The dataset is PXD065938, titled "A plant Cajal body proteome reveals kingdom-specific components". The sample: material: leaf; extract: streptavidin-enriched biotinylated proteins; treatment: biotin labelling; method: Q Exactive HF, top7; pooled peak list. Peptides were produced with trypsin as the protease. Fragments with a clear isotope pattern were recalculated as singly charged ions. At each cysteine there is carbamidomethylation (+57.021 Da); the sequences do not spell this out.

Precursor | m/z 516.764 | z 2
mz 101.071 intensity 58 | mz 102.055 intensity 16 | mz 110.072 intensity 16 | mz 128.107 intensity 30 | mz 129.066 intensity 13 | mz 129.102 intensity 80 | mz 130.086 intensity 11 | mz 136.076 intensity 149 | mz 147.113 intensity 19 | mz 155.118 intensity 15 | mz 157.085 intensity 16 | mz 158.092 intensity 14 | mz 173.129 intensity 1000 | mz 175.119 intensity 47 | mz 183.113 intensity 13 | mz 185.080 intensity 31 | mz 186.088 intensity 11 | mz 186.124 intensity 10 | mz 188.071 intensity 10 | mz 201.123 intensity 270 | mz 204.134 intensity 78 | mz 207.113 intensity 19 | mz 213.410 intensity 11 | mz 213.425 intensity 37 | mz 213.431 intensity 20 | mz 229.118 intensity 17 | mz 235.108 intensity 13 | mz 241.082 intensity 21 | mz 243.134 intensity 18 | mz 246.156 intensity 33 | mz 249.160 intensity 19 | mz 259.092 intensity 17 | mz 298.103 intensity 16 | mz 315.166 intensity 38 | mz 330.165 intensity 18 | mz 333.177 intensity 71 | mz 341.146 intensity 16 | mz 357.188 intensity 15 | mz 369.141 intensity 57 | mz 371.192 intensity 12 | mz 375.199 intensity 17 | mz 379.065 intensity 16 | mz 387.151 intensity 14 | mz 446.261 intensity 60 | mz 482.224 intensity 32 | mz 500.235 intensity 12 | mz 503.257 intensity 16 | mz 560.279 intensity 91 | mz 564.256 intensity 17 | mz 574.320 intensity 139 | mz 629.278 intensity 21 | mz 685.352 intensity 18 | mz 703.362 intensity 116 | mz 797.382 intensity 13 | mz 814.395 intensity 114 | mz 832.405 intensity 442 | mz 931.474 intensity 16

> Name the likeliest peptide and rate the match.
{"TVEEGALEGK": 0.99}

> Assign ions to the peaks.
y1+ at 147.11, y2+ at 204.13, y3+ at 333.18, y4+ at 446.26, y6+ at 574.32, y7+ at 703.36, y8+ at 832.41, y9+ at 931.47, b2+ at 201.12, b3+ at 330.17, y1-H2O+ at 129.10, y1-NH3+ at 130.09, y2-H2O+ at 186.12, y3-H2O+ at 315.17, y7-H2O+ at 685.35, y8-H2O+ at 814.40, b2-H2O+ at 183.11, a2+ at 173.13, internal GA-CO at 101.07, internal GA at 129.07, internal VE at 229.12, internal EE-H2O at 241.08, internal LE at 243.13, internal EE at 259.09, internal EGAL at 371.19, internal EEGA at 387.15, immonium E at 102.06

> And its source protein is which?
protein-tyrosine-phosphatase (LOC104250192, A0A1U7Z111, Nicotiana sylvestris), residues 310 to 319 (not unique: other genes encoding it, 2).

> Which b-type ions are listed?
b2 and b3.

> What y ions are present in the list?
y1, y2, y3, y4, y6, y7, y8 and y9.